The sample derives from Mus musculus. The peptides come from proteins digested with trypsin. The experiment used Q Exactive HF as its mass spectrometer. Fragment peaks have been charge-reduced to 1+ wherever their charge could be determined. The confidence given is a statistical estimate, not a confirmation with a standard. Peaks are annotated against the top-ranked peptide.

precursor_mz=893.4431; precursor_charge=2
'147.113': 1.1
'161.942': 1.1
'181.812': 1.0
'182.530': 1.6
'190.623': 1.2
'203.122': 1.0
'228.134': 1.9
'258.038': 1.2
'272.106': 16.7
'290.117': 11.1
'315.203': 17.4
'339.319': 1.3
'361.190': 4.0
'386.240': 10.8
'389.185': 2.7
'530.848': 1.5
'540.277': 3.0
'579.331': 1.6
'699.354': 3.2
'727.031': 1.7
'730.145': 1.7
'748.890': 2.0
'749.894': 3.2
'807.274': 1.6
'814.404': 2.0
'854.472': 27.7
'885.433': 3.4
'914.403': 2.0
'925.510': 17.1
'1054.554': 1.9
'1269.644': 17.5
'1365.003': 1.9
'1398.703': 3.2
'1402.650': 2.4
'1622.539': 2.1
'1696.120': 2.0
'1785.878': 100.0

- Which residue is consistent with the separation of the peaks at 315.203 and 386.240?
  The difference is 71.037, which corresponds to alanine (A), residue mass 71.037.

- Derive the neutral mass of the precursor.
  Neutral mass = 2 × (m/z − 1.00728) = 1784.872 Da.

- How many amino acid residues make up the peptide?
  The peptide has 17 residues.

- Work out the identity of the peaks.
  147.113  y1
228.134  internal-VQ
272.106  b3-H2O
290.117  b3
315.203  y3
361.190  a4
386.240  y4
389.185  b4
540.277  internal-PKQDA
699.354  y13^2
748.890  y14^2
814.404  y15^2
854.472  y8
914.403  b9-H2O
925.510  y9
1054.554  y10
1269.644  y12
1785.878  parent

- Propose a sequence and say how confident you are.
  - ASMVQSQEAPKQDAPAK [very high, 99%]

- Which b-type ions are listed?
  b3 and b4.